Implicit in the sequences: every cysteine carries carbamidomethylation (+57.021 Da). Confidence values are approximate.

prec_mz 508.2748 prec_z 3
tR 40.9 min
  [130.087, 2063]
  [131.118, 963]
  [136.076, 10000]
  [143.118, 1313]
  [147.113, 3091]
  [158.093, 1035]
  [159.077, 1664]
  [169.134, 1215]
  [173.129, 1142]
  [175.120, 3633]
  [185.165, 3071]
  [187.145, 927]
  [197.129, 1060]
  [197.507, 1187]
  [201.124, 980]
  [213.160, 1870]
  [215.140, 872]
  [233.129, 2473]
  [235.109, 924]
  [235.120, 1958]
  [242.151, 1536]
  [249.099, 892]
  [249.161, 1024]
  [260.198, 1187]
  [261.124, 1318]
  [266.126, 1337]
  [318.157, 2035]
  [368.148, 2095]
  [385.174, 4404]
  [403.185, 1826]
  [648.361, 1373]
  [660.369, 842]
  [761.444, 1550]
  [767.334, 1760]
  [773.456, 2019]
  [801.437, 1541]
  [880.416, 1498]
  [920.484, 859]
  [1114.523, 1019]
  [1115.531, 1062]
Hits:
#1 HQHPYVLTADTLK 0.99
Modifications: none
Intensity explained: 38%
Backbone bonds with an ion: 6 of 12
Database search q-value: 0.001
Taxon: Equus caballus
Precursor neutral mass: 1521.803 Da
Peak identities:
147.113 y1+ +K
260.198 y2+ +L
648.361 y6+
761.444 y7+ +L
266.126 b2+ +HQ
403.185 b3+ +H
130.087 y1-NH3+
249.099 b2-NH3+
385.174 b3-H2O+
136.076 immonium Y

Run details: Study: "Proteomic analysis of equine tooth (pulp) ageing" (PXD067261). This sample is of Equus caballus origin. Sample details: material: dental pulp of cheek tooth; extract: guanidine hydrochloride extract. The digest was prepared with trypsin. The measurements were made on Q Exactive HF.